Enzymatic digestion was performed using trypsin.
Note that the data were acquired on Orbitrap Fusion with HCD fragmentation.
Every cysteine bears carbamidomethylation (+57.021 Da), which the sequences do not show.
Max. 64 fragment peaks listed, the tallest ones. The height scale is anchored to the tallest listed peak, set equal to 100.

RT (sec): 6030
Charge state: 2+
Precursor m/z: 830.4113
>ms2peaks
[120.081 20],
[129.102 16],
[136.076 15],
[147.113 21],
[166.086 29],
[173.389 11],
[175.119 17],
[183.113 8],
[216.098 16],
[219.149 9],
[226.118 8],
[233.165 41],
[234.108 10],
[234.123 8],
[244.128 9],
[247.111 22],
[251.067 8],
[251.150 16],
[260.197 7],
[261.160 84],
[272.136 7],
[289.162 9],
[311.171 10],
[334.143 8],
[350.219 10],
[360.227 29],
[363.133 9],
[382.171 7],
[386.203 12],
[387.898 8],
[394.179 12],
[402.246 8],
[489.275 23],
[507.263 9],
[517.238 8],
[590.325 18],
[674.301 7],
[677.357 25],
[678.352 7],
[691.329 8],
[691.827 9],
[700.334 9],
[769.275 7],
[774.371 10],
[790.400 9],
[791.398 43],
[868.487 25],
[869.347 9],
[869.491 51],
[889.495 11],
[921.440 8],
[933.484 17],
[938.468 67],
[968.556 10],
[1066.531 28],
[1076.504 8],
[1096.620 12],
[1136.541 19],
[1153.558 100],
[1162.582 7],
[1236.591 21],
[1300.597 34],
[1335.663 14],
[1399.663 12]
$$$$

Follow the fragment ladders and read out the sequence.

Converting the precursor at m/z 830.4113 (2+) to neutral mass gives 1658.808 Da.

The y-ion series, read from the C-terminus, with a start of 19.018 (water plus a proton):
y1 175.119: +156.101 = R
y2 289.162: +114.043 = N
y3 402.246: +113.084 = L/I
y4 489.275: +87.029 = S
y5 590.325: +101.050 = T
y6 677.357: +87.032 = S
y7 791.398: +114.041 = N
y8 938.468: +147.070 = F
y9 1066.531: +128.063 = Q
y10 1153.558: +87.027 = S
y11 1300.597: +147.039 = M(+15.99)
y12 1399.663: +99.066 = V
Remainder from the last y ion to MH+: 260.15 = a gap consistent with F + L/I

b series (read from the N-terminus; start 1.007, a proton):
b2 261.160: +260.153 = a gap consistent with F + L/I
b3 360.227: +99.067 = V
b4 507.263: +147.036 = M(+15.99)

So far the sequence reads [260.153 Da]VM[Oxidation]SQFNSTSLNR, with masses in place of the unread parts. L stands for leucine or isoleucine, which have the same mass.

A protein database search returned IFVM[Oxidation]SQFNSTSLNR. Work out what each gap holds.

- IF: calculated 260.152, observed 260.153
Its calculated mass is 1658.809 Da, and the precursor gives 1658.808.

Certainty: near certain
Matched peaks:
m/z 120.08: immonium F
m/z 175.12: y1
m/z 216.10: internal SQ
m/z 233.17: a2
m/z 247.11: internal VM[Oxidation]
m/z 261.16: b2
m/z 272.14: y2-NH3
m/z 289.16: y2
m/z 334.14: internal VM[Oxidation]S
m/z 360.23: b3
m/z 363.13: internal M[Oxidation]SQ
m/z 394.18: internal FVM[Oxidation]
m/z 402.25: y3
m/z 489.28: y4
m/z 507.26: b4
m/z 590.33: y5
m/z 677.36: y6
m/z 691.33: y12-H2O++
m/z 691.83: y12-NH3++
m/z 700.33: y12++
m/z 774.37: y7-NH3
m/z 791.40: y7
m/z 921.44: y8-NH3
m/z 938.47: y8
m/z 1066.53: y9
m/z 1136.54: y10-NH3
m/z 1153.56: y10
m/z 1236.59: y11-CH4SO
m/z 1300.60: y11
m/z 1335.66: y12-CH4SO
m/z 1399.66: y12